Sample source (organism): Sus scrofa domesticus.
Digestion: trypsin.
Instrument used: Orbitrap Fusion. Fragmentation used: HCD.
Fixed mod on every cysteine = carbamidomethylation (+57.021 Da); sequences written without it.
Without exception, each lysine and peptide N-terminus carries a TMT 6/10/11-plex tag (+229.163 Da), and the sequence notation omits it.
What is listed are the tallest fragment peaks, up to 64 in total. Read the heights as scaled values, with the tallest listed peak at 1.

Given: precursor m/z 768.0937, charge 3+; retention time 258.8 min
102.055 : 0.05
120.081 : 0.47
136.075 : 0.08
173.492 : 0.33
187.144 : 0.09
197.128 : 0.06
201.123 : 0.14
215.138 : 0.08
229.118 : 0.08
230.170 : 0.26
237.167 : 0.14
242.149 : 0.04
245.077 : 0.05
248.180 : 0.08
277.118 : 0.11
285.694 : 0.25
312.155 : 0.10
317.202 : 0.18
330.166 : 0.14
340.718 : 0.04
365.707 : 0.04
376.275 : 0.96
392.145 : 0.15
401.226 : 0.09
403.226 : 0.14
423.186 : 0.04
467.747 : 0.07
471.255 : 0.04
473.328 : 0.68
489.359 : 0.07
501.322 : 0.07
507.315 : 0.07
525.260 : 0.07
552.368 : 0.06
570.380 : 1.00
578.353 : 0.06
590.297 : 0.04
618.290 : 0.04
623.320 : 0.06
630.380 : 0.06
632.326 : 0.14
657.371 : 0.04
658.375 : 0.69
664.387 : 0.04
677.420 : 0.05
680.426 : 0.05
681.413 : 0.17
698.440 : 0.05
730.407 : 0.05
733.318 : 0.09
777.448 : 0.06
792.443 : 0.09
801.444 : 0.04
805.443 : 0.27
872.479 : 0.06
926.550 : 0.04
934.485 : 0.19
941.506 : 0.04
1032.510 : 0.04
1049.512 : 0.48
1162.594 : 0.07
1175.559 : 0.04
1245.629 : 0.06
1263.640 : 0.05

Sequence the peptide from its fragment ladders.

The precursor, m/z 768.0937 with charge state 3+, has neutral mass 2301.259 Da.

y series from the C-terminal end, starting value H2O + H+ (19.018):
y1 376.275: +357.257 = K(+229.16)
y2 473.328: +97.053 = P
y3 570.380: +97.052 = P
y4 698.440: +128.060 = Q
y6 926.550: +228.110 = a gap that may be D + L/I, or E + V, or M + P (this step gives no order)
Gap from the last y ion to MH+: 1375.72 = a gap (residues unknown)

b ions read from the N-terminal end; the starting point is a proton (1.007):
b1 317.202: +316.195 = S with the terminal +229.16
b(n) 658.375: +341.173 = a gap (residues unknown)
b(n) 805.443: +147.068 = F
b(n) 934.485: +129.042 = E
b(n) 1049.512: +115.027 = D
b(n) 1162.594: +113.082 = L/I
b(n) 1263.640: +101.046 = T

The complement of y 926.550 lies 113.08 from b 1263.640: L/I

So far the sequence reads S[gap 341.173]FEDLTL[gap 228.110]QPPK, with masses in place of the unread parts. Mass does not tell L from I, so L stands for either.

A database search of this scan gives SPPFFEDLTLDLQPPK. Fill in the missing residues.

341.173: PPF, 341.174 by calculation
228.110: DL, 228.111 by calculation
The whole peptide comes to 2301.266 Da, against 2301.259 measured.

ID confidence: 99%
Peak annotations: 102.055: immonium E, 120.081: immonium F, 187.144: int LT-CO, 197.128: int LT-H2O, 201.123: int DL-CO, 215.138: int LT, 229.118: int DL, 230.170: intact tag, 237.167: y2^2+, 242.149: int LQ, 245.077: int ED, 277.118: int FE, 285.694: y3^2+, 312.155: int DLT-H2O, 317.202: b1, 330.166: int DLT, 376.275: y1, 392.145: int FED, 473.328: y2, 552.368: y3-H2O, 570.380: y3, 618.290: int PPFFE, 630.380: a4, 658.375: b4, 680.426: y4-H2O, 681.413: y4-NH3, 698.440: y4, 733.318: int PPFFED, 777.448: a5, 805.443: b5, 926.550: y6, 934.485: b6, 1049.512: b7, 1162.594: b8, 1245.629: b9-H2O, 1263.640: b9